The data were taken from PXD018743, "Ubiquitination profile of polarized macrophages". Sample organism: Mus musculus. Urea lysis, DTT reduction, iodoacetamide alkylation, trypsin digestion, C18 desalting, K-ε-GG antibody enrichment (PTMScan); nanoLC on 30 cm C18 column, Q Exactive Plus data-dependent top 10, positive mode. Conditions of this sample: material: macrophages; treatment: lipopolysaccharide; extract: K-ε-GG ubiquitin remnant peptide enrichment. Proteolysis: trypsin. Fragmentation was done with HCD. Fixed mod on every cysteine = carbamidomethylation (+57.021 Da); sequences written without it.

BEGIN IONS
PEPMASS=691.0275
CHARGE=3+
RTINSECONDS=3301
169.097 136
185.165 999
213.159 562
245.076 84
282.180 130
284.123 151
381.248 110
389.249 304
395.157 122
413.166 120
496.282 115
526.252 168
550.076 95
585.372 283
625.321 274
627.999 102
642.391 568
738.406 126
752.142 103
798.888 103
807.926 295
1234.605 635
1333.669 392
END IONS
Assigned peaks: 169.097 is PA internal, 185.165 is a2, 213.159 is b2, 245.076 is ED internal, 282.180 is PAI internal, 284.123 is DPA internal, 381.248 is PAIV internal, 389.249 is y2, 413.166 is EDPA internal, 585.372 is y4, 625.321 is b6, 642.391 is y5, 738.406 is b7, 807.926 is y14^2, 1234.605 is y10, 1333.669 is y11
What it could be:
* VLEDPAIVSDENFGPVK[+114.0429]K, 0.90
Cleavages seen: 8 of 17
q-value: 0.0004
From protein: NAD kinase (Nadk, P58058)
Protein positions: 143-160
Protein's organism: Mus musculus